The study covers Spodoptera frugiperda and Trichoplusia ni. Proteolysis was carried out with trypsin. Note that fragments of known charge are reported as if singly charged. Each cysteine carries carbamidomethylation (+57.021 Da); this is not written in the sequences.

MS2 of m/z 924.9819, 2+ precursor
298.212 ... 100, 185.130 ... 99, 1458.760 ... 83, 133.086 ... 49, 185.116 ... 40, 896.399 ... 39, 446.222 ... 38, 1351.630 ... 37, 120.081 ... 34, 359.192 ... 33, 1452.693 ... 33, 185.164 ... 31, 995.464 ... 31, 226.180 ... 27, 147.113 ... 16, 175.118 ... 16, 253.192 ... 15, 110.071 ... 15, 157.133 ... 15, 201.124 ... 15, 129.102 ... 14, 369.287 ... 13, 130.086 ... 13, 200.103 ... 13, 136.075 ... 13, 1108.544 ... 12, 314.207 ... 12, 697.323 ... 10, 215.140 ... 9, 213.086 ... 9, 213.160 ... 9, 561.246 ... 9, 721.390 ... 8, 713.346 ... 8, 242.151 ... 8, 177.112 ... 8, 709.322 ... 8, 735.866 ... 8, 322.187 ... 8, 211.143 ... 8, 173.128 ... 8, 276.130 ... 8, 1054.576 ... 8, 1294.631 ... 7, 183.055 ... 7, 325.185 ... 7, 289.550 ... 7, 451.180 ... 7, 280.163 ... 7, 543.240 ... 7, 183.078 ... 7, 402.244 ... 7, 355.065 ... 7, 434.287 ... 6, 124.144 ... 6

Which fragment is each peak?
{"y1": 147.113, "y3": 359.192, "y4": 446.222, "y5": 561.246, "y8": 896.399, "y9": 995.464, "y10": 1108.544, "y12": 1294.631, "y13": 1351.630, "y14": 1452.693, "b2": 185.130, "b3": 298.212, "y1-H2O": 129.102, "y1-NH3": 130.086, "y5-H2O": 543.240, "a2": 157.133, "internal VT-CO": 173.128, "internal LV-CO": 185.164, "internal VT": 201.124, "internal PD": 213.086, "internal LV": 213.160, "internal LVT": 314.207, "internal STFD": 451.180, "F immonium": 120.081}

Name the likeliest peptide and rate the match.
LALVTGGEIVSTFDSPDK
Assignment confidence: 0.99
Runners-up: n/a

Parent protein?
T-complex protein 1 subunit beta (LOC118263692, A0A9R0CWS6, Spodoptera frugiperda), residues 345 to 362.

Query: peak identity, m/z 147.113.
The annotation at m/z 147.113 is y1, which stands for the last residue (K), charge 1+.